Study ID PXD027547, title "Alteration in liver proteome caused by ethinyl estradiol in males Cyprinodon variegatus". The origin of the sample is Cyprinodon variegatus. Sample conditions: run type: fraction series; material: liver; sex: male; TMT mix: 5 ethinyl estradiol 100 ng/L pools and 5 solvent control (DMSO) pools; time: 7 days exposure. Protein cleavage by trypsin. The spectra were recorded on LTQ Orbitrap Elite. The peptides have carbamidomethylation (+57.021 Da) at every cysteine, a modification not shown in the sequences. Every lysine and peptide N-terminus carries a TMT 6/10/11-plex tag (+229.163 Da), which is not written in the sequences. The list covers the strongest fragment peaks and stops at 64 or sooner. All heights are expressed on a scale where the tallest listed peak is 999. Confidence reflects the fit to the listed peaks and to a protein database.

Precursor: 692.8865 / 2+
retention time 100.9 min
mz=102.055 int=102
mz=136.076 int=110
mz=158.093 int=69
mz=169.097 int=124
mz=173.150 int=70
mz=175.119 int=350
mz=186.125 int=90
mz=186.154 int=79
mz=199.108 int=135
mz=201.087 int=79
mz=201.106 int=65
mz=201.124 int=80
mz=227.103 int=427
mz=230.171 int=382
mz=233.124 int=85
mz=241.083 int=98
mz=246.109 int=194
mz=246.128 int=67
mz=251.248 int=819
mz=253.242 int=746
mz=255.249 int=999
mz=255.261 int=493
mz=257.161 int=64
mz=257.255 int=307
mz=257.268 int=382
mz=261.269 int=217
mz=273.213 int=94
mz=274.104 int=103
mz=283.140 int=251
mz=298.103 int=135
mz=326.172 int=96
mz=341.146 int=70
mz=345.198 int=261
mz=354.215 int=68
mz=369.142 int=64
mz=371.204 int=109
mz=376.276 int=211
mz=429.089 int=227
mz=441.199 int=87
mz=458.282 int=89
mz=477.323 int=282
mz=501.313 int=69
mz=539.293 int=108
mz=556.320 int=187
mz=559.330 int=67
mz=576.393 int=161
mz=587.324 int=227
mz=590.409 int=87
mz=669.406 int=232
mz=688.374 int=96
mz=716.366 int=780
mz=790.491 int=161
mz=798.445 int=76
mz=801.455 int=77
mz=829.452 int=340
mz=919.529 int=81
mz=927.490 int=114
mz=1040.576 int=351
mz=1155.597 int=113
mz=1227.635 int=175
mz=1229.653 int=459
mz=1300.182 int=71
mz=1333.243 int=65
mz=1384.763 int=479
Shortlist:
1. DLEELPANVR [0.99]
PTMs: only the fixed ones | Formula: C57[13C]4H102N15[15N]O20 | Precursor mass error: +1.7 ppm | Share of listed intensity explained: 36% | Observed mass: 1383.758 Da | Order taken from the database: P6-V9
Interpreted peaks: 102.055: imm(E), 158.093: y1-NH3, 175.119: y1, 230.171: whole tag, 257.161: y2-NH3, 283.140: internal-PAN, 345.198: b1, 371.204: y3-NH3, 458.282: b2, 539.293: y5-NH3, 556.320: y5, 559.330: a3, 587.324: b3, 669.406: y6, 688.374: a4, 716.366: b4, 798.445: y7, 801.455: a5, 829.452: b5, 927.490: y8, 1040.576: y9, 1384.763: p